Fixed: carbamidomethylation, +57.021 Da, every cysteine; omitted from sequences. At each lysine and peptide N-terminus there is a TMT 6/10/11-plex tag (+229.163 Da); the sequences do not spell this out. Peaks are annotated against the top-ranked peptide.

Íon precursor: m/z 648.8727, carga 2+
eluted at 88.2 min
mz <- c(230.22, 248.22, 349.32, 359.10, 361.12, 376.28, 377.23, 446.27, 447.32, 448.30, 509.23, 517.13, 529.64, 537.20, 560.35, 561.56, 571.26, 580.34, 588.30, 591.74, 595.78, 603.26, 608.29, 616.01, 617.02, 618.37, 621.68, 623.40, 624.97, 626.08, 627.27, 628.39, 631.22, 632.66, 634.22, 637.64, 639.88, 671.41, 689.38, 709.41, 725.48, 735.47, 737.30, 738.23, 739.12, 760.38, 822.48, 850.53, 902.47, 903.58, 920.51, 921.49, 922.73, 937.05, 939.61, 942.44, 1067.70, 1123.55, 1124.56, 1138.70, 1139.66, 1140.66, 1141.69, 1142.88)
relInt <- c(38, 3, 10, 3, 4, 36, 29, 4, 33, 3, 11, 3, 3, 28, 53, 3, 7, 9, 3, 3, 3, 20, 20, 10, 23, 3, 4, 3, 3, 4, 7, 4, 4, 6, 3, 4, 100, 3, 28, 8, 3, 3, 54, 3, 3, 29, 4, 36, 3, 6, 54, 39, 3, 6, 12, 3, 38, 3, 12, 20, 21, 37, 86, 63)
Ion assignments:
- 376.28: y1 +K
- 447.32: y2 +A
- 560.35: y3 +L
- 689.38: y4 +E
- 760.38: y5 +A
- 920.51: y6 +C
- 377.23: b1 +F
- 537.20: b2 +C
- 608.29: b3 +A
- 737.30: b4 +E
- 850.53: b5 +L
- 671.41: y4-H2O
- 902.47: y6-H2O
- 349.32: a1
- 509.23: a2
- 580.34: a3
- 709.41: a4
- 822.48: a5
- 639.88: parent-H2O++
- 448.30: y2 13C
- 738.23: b4 13C
Candidate peptides:
  FCAELAK: very high, 99%
Mods: only the fixed ones | Formula: C53[13C]8H99N11[15N]2O15S | Calculated monoisotopic mass: 1295.7313 Da | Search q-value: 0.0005 | From protein: Nuclear cap-binding protein subunit 1 (PAPYR_10227, A0ABQ8U6I2) | Location: 104-110 | Order taken from the database: none

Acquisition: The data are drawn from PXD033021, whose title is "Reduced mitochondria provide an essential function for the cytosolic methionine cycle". Taxon: Paratrimastix pyriformis. Recorded for this sample: material: cells; tmt channels: differential centrifugation subcellular fractions (LOPIT). Protease used: trypsin. The instrument was Orbitrap Fusion, and the fragmentation method was CID. Fragments were measured at unit resolution, so match them within 0.5 m/z.